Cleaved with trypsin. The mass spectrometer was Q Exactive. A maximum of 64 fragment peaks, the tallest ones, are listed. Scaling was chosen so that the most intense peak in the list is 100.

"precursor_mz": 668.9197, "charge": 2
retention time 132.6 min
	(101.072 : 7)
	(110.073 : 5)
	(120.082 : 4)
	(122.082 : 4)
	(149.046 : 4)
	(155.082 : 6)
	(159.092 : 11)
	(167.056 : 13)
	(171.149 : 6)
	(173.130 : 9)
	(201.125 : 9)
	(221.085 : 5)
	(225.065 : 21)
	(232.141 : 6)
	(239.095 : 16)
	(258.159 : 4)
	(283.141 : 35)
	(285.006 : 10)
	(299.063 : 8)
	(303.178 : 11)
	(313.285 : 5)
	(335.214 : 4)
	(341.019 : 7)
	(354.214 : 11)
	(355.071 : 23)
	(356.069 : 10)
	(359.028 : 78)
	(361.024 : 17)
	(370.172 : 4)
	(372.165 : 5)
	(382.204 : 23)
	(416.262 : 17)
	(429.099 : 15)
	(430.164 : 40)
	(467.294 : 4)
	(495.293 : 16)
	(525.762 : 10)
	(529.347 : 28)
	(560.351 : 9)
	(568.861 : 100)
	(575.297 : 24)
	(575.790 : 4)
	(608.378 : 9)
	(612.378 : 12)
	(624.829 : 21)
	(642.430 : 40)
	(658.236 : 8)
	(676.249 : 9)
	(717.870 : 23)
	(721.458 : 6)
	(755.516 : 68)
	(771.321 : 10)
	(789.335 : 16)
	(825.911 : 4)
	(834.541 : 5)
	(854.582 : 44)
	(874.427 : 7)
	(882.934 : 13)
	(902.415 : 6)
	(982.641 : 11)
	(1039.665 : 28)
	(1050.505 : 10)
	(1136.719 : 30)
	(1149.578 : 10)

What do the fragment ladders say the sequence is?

The 2+ precursor ion, m/z 668.9197, has neutral mass 1335.825 Da.

y series, reading in from the C-terminus, initial value water plus a proton (19.018):
y2 232.141: +213.123 = possibly G + R, or N + V (order not shown)
y3 303.178: +71.037 = A
y4 416.262: +113.084 = L/I
y5 529.347: +113.085 = L/I
y6 642.430: +113.083 = L/I
y7 755.516: +113.086 = L/I
y8 854.582: +99.066 = V
y9 982.641: +128.059 = Q
y10 1039.665: +57.024 = G
y11 1136.719: +97.054 = P
Intact peptide (MH+) less the final y ion: 200.11 = possibly L/I + S, or T + V (order not shown)

Putting the steps together: <gap 200.11>PGQVLLLLA<gap 213.123>. This is not a full sequence. Any L could be I.

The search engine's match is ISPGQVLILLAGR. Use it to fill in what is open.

- IS: calculated 200.116, observed 200.11
- GR: calculated 213.123, observed 213.123
Its calculated mass is 1335.824 Da, and the precursor gives 1335.825.

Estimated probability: 0.99
Peak identities:
101.072  Imm-Q
155.082  PG internal
173.130  a2
201.125  b2
232.141  y2
283.141  PGQ internal
303.178  y3
370.172  SPGQ internal
416.262  y4
495.293  PGQVL internal
529.347  y5
560.351  y11-17^2+
568.861  y11^2+
608.378  PGQVLI internal
612.378  y12^2+
642.430  y6
755.516  y7
854.582  y8
982.641  y9
1039.665  y10
1136.719  y11